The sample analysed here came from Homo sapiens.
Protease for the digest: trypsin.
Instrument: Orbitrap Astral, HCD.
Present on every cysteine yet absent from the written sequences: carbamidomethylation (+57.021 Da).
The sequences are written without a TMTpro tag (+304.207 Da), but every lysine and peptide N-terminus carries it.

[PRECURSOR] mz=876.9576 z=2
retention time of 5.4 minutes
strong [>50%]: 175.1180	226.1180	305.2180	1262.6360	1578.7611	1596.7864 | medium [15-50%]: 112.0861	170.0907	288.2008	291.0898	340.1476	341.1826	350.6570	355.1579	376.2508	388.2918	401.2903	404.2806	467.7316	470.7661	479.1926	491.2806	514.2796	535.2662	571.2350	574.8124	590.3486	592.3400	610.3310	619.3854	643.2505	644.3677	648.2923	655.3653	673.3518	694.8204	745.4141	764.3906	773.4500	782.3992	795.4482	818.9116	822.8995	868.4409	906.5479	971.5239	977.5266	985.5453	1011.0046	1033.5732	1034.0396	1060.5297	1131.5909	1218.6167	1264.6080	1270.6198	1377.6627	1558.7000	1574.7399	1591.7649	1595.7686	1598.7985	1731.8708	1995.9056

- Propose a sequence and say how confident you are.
  1) ADYQPTEQDILR | 99%

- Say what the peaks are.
  imm. R-NH3 at 112.0861; y1 at 175.1180; y2 at 288.2008; b1 at 376.2508; y3 at 401.2903; b2 at 491.2806; internal PTEQD at 571.2350; y5 at 644.3677; b4-H2O at 764.3906; b4 at 782.3992; prec-NH3++ at 868.4409; y8 at 971.5239; y10 at 1262.6360; y11 at 1377.6627